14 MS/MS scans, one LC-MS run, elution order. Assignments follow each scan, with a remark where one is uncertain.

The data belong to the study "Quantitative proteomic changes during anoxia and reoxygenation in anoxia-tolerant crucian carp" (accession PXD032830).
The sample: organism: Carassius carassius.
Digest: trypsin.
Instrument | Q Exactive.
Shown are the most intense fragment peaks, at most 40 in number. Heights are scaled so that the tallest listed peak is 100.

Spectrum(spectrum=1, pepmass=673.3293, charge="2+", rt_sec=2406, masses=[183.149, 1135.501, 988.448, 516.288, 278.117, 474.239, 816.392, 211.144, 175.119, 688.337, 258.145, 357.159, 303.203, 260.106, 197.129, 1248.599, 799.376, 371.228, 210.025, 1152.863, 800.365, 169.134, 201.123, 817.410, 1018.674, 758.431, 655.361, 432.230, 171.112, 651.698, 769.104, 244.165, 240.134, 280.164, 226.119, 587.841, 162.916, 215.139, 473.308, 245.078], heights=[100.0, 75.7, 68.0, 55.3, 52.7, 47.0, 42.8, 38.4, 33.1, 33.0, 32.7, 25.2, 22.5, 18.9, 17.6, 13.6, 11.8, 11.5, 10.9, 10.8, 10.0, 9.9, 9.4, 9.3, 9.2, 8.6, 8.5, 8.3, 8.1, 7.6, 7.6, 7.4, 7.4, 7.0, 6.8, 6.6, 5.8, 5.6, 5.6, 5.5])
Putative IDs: {"PLFGDQGDNVQR": "near certain, 99%"}
PTMs: none
Bonds covered: 7 of 11
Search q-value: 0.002
Interpreted peaks: y1 at 175.119 | a2 at 183.149 | b2 at 211.144 | y4 at 516.288 | y6 at 688.337 | y7-NH3 at 799.376 | y7 at 816.392 | y9 at 988.448 | y10 at 1135.501 | y11 at 1248.599

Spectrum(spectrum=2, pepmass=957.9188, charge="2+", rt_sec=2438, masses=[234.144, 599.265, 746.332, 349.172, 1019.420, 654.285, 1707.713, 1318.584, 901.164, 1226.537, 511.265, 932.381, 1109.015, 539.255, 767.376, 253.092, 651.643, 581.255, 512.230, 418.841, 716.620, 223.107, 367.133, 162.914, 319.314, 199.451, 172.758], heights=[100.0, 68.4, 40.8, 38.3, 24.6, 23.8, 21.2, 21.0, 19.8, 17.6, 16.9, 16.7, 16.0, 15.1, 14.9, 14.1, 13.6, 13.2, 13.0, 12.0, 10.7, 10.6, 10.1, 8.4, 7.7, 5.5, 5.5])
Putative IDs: {"VSTGGHDLESGEFSYDSK": "near certain, 99%"}
PTMs: none
Bonds covered: 10 of 17
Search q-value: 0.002
Interpreted peaks: y2 at 234.144 | int. HD at 253.092 | y3 at 349.172 | int. GGHD at 367.133 | y4 at 512.230 | b6 at 539.255 | y5-H2O at 581.255 | y5 at 599.265 | b7 at 654.285 | y6 at 746.332 | b8 at 767.376 | y8 at 932.381 | y9 at 1019.420

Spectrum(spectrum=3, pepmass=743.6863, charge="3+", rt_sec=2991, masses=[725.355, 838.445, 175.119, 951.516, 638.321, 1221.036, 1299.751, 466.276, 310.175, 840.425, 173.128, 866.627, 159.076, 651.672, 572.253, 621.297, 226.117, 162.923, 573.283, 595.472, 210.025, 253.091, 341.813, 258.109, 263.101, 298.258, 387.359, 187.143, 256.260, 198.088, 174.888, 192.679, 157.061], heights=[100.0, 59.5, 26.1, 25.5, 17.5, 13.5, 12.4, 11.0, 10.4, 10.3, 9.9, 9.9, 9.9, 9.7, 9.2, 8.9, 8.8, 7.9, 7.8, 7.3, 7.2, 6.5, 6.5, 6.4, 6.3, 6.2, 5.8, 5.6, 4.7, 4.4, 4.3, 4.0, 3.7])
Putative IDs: {"SATDSHDFTQTSILSGDYKR": "very likely, 90%"}
PTMs: none
Bonds covered: 7 of 19
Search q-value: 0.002
Interpreted peaks: b2 at 159.076 | y1 at 175.119 | int. HD at 253.091 | int. DF at 263.101 | y3 at 466.276 | y5-NH3 at 621.297 | y5 at 638.321 | y6 at 725.355 | y7 at 838.445 | y8 at 951.516

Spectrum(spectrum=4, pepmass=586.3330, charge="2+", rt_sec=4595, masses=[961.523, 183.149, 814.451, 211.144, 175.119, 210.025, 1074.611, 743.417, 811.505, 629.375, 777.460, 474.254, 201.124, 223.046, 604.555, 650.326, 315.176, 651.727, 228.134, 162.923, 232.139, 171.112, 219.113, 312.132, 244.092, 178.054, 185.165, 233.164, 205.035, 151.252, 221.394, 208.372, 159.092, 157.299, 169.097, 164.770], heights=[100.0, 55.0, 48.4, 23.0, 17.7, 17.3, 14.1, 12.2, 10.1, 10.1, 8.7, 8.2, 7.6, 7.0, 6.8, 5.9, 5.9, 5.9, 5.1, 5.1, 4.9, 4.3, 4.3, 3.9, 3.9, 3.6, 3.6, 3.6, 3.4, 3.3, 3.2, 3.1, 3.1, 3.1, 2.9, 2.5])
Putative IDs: {"PLFANLNAVGR": "near certain, 99%"}
PTMs: none
Bonds covered: 7 of 10
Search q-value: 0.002
Interpreted peaks: int. AV at 171.112 | y1 at 175.119 | a2 at 183.149 | b2 at 211.144 | int. FA at 219.113 | int. NL at 228.134 | y2 at 232.139 | y6 at 629.375 | y7 at 743.417 | y8 at 814.451 | y9 at 961.523 | y10 at 1074.611

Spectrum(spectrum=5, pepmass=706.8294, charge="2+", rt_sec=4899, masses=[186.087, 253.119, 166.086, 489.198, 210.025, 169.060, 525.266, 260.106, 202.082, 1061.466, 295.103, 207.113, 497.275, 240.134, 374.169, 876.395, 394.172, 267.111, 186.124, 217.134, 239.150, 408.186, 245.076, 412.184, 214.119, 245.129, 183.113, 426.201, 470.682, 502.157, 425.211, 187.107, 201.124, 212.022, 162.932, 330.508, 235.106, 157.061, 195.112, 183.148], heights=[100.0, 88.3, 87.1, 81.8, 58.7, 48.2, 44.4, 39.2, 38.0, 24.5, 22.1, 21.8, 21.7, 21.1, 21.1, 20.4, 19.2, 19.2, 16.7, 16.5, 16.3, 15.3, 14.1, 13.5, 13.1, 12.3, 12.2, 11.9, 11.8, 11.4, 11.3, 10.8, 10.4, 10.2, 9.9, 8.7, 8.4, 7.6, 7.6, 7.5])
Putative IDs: {"GQMQKPFEDVSF": "likely, 80%", "anything else": "long shot, 20%"}
Interpreted peaks: y1 at 166.086 | b2-NH3 at 169.060 | b2 at 186.087 | y2-H2O at 235.106 | y2 at 253.119 | int. PFE at 374.169 | int. PFED at 489.198 | b9 at 1061.466

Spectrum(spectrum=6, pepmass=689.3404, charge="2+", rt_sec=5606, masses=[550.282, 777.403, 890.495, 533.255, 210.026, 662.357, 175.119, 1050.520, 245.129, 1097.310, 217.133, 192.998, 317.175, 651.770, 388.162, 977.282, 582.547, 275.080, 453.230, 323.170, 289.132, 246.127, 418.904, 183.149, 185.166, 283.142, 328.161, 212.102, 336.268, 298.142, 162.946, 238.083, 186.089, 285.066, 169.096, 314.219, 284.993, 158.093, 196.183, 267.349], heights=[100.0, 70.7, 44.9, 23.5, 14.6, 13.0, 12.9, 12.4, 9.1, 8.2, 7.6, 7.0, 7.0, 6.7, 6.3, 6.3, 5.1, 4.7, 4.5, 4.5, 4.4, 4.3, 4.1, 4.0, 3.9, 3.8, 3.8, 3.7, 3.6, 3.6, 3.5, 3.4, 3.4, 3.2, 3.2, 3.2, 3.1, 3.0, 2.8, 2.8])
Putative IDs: {"AAANC(cam)INIPFMR": "near certain, 99%"}
PTMs: carbamidomethylation on C5
Bonds covered: 6 of 11
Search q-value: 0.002
Interpreted peaks: y1-NH3 at 158.093 | y1 at 175.119 | int. AN at 186.089 | int. PF-CO at 217.133 | int. PF at 245.129 | int. NC(cam) at 275.080 | y2-NH3 at 289.132 | b4 at 328.161 | int. NC(cam)I at 388.162 | y3 at 453.230 | y4-NH3 at 533.255 | y4 at 550.282 | y6 at 777.403 | y7 at 890.495 | y8 at 1050.520

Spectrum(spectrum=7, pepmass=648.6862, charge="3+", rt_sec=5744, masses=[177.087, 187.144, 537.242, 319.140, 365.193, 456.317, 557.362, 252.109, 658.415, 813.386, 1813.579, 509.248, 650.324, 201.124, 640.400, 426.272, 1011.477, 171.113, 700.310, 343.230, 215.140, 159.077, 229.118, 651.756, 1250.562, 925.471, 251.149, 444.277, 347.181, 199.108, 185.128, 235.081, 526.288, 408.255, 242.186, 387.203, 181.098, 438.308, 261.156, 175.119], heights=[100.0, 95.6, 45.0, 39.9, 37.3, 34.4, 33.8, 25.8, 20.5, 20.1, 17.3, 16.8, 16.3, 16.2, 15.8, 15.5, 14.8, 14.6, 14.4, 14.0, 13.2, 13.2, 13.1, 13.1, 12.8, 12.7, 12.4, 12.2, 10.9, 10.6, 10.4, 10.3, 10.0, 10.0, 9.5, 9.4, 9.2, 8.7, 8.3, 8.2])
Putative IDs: {"TLKLTTPTYGDLNHLVSA": "very likely, 90%"}
PTMs: none
Bonds covered: 8 of 17
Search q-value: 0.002
Interpreted peaks: y2-H2O at 159.077 | int. TP-CO at 171.113 | y2 at 177.087 | int. TP-H2O at 181.098 | a2 at 187.144 | int. TP at 199.108 | int. DL-CO at 201.124 | b2 at 215.140 | int. DL at 229.118 | int. LK at 242.186 | int. HL at 251.149 | int. NH at 252.109 | b3 at 343.230 | int. LNH at 365.193 | b4-H2O at 438.308 | int. KLTT at 444.277 | b4 at 456.317 | y5 at 526.288 | b5 at 557.362 | b6-H2O at 640.400 | b6 at 658.415 | y9 at 925.471

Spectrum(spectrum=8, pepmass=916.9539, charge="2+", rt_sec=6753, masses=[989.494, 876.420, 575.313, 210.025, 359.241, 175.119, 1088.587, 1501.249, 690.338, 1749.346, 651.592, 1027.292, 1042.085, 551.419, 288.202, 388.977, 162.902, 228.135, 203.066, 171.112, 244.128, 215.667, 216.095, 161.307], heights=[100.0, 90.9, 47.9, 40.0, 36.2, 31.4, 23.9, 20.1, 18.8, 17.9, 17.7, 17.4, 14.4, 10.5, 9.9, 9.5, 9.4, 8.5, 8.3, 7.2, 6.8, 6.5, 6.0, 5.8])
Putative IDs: {"AVGSDSDLVIWDTDAIR": "near certain, 99%"}
PTMs: none
Bonds covered: 10 of 16
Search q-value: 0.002
Interpreted peaks: b2 at 171.112 | y1 at 175.119 | int. SD at 203.066 | b3 at 228.135 | int. VGS at 244.128 | y2 at 288.202 | y3 at 359.241 | y5 at 575.313 | y6 at 690.338 | y7 at 876.420 | y8 at 989.494 | y9 at 1088.587

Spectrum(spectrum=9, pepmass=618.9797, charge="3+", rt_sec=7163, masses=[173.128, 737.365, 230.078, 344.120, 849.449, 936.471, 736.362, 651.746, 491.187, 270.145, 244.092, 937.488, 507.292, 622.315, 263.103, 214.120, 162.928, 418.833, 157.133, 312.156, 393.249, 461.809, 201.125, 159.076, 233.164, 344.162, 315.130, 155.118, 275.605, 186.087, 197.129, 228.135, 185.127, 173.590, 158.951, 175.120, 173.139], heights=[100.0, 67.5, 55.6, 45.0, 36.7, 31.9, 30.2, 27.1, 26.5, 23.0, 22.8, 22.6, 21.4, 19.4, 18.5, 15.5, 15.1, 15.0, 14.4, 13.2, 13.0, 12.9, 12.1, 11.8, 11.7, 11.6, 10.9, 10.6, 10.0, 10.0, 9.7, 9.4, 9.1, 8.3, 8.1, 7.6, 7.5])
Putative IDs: {"SSIFDAGAGISLNDNFVK": "very likely, 90%"}
PTMs: none
Bonds covered: 6 of 17
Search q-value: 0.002
Interpreted peaks: int. GAG at 186.087 | y3(2+) at 197.129 | int. DAG at 244.092 | b3-H2O at 270.145 | int. DAGA at 315.130 | int. NDN at 344.120 | y3 at 393.249 | int. NDNF at 491.187 | y4 at 507.292 | y5 at 622.315 | y6 at 736.362 | y7 at 849.449 | y8 at 936.471

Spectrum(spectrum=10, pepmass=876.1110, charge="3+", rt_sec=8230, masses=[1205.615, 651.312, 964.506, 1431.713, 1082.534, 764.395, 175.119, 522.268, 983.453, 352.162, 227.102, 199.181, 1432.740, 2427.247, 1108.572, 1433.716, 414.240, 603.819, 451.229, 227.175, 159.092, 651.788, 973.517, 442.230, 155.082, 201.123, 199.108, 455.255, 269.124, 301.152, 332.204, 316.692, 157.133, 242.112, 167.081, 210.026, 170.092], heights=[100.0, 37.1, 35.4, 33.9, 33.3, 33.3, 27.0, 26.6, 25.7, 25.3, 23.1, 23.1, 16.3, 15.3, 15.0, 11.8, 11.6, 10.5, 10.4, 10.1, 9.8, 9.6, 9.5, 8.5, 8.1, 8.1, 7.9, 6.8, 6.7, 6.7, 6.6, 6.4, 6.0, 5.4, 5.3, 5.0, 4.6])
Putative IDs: {"AGGTTMIVDHVIPEPGSSLLEAFER": "very likely, 90%"}
PTMs: none
Bonds covered: 11 of 24
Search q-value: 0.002
Interpreted peaks: int. PG at 155.082 | y1 at 175.119 | int. PE-CO at 199.108 | int. LL-CO at 199.181 | int. SL at 201.123 | int. PE at 227.102 | int. LL at 227.175 | int. PGS at 242.112 | b4-H2O at 269.124 | int. VDH at 352.162 | int. PGSSL at 442.230 | y3 at 451.229 | y4 at 522.268 | y5 at 651.312 | y6 at 764.395 | y8 at 964.506 | b10 at 983.453 | b11 at 1082.534 | y10 at 1108.572 | y11 at 1205.615 | y13 at 1431.713

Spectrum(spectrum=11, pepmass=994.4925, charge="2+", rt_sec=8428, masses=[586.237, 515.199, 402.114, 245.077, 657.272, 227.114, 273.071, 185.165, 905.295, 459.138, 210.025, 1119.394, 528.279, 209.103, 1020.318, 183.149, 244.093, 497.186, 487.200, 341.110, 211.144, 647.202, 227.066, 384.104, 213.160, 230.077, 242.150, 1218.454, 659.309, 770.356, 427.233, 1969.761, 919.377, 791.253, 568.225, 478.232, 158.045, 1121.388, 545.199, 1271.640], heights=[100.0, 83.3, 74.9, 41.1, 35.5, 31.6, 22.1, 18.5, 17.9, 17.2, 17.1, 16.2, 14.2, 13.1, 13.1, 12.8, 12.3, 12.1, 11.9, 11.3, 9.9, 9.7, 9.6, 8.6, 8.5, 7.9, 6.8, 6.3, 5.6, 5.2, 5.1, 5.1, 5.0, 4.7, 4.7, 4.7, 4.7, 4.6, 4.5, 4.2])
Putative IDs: {"VIQDNFGIEEALMTTVHA": "very likely, 90%"}
PTMs: none
Bonds covered: 6 of 17
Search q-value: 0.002
Interpreted peaks: a2 at 185.165 | y2-H2O at 209.103 | b2 at 213.160 | y2 at 227.114 | y4 at 427.233 | y5 at 528.279 | y6 at 659.309 | y12 at 1271.640

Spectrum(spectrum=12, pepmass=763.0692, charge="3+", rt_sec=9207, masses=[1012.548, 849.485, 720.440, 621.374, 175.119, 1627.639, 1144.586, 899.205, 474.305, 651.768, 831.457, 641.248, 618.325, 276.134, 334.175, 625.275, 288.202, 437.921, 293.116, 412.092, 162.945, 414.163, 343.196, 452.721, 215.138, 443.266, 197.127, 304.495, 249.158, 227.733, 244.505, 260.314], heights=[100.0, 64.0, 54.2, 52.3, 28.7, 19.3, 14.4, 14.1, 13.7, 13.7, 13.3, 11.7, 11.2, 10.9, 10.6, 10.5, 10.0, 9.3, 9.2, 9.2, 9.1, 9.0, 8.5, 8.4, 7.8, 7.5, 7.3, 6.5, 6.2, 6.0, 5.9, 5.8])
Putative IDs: {"KDVFQLTDSQIYEVFSVIR": "near certain, 99%"}
PTMs: none
Bonds covered: 9 of 18
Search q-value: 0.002
Interpreted peaks: y1 at 175.119 | int. LT-H2O at 197.127 | int. LT at 215.138 | int. FQ at 276.134 | y2 at 288.202 | int. VFS at 334.175 | b3 at 343.196 | y4 at 474.305 | b5 at 618.325 | y5 at 621.374 | y6 at 720.440 | y7 at 849.485 | y8 at 1012.548

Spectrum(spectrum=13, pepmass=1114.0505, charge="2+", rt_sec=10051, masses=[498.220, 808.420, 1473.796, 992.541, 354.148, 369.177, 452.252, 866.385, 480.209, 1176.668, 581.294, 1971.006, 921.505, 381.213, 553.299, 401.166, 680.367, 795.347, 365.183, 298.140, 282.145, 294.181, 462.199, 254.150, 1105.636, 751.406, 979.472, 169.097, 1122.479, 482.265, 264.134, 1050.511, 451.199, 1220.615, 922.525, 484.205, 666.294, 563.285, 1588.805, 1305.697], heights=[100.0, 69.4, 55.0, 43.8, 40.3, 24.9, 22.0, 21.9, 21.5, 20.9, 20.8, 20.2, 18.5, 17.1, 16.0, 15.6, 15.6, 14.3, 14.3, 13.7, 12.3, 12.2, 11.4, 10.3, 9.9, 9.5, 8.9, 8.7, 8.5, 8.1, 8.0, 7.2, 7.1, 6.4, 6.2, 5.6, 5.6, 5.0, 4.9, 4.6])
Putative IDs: {"C(pyrocam)LPPSTDPAEAIAIGAVEASFK": "likely, 75%", "anything else": "long shot, 25%"}
Interpreted peaks: int. PA at 169.097 | int. PPS-H2O at 264.134 | int. PPS at 282.145 | y2 at 294.181 | int. PAE at 298.140 | b3 at 354.148 | int. PAEA at 369.177 | y3 at 381.213 | int. PSTD at 401.166 | b4 at 451.199 | y4 at 452.252 | int. PPSTD at 498.220 | int. PAEAIA at 553.299 | y5-H2O at 563.285 | y5 at 581.294 | y6 at 680.367 | y7 at 751.406 | y8 at 808.420 | y9 at 921.505 | y10 at 992.541 | b11 at 1122.479 | y12 at 1176.668 | y13 at 1305.697 | y15 at 1473.796 | y20 at 1971.006

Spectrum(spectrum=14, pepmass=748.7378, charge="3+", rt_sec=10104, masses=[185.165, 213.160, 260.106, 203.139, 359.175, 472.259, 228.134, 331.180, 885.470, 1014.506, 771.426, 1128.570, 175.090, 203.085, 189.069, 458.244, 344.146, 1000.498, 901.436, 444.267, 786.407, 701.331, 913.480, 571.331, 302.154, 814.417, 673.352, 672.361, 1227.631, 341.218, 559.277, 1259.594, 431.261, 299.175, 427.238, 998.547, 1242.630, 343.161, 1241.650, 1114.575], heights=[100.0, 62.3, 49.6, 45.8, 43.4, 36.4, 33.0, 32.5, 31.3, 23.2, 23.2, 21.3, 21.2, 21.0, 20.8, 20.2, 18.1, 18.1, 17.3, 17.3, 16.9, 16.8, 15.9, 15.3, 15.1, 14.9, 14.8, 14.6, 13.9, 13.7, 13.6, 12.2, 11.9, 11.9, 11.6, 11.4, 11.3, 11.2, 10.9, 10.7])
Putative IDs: {"VIMGAVGDAVSKIDDLVGGLMAL": "very likely, 90%"}
PTMs: none
Bonds covered: 6 of 22
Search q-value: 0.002
Interpreted peaks: a2 at 185.165 | y2 at 203.139 | b2 at 213.160 | int. GAV at 228.134 | int. MGA at 260.106 | int. IMG at 302.154 | int. AVGD at 343.161 | int. IDD at 344.146 | int. MGAV at 359.175 | a5 at 444.267 | b5 at 472.259 | b6 at 571.331 | b9 at 814.417 | b10 at 913.480